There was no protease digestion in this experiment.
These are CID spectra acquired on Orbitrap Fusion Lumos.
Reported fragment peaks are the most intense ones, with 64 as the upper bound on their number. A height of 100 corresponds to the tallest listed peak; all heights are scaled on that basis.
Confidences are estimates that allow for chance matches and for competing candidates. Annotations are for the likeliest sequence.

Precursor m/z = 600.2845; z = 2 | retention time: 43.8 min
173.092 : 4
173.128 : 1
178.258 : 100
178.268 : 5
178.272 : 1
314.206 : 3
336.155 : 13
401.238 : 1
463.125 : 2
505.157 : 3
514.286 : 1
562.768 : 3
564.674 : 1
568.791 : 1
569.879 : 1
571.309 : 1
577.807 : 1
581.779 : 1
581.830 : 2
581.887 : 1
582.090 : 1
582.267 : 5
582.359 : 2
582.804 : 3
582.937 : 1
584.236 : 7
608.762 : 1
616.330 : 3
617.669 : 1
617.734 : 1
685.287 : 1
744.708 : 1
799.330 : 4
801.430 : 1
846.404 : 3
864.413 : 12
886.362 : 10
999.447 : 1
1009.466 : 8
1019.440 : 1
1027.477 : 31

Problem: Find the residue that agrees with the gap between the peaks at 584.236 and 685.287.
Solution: Between the peaks lies a gap of 101.051, matching threonine (T), for which the residue mass is 101.048.

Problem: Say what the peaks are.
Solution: 173.09 [y2 +PG] | 336.16 [y3 +Y] | 584.24 [y5 +TM[+15.9949]] | 685.29 [y6 +T] | 799.33 [y8 +GG] | 886.36 [y9 +S] | 999.45 [y10 +L] | 314.21 [b3 +TVL] | 401.24 [b4 +S] | 616.33 [b7 +GGT] | 864.41 [b9 +TM[+15.9949]] | 1027.48 [b10 +Y] | 846.40 [b9-18] | 1009.47 [b10-18] | 173.13 [a2]

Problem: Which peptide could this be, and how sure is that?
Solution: TVLSGGTTM[+15.9949]YPG, probability 0.99

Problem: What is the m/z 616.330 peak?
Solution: You are looking at b7 at m/z 616.330, which corresponds to the first 7 residues (TVLSGGT), charge 1+.

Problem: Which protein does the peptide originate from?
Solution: Actin, cytoplasmic 2 (ACTG1, P63261), residues 297 to 308 (other genes whose proteins hold it: 6).

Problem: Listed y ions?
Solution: y2, y3, y5, y6, y8, y9 and y10.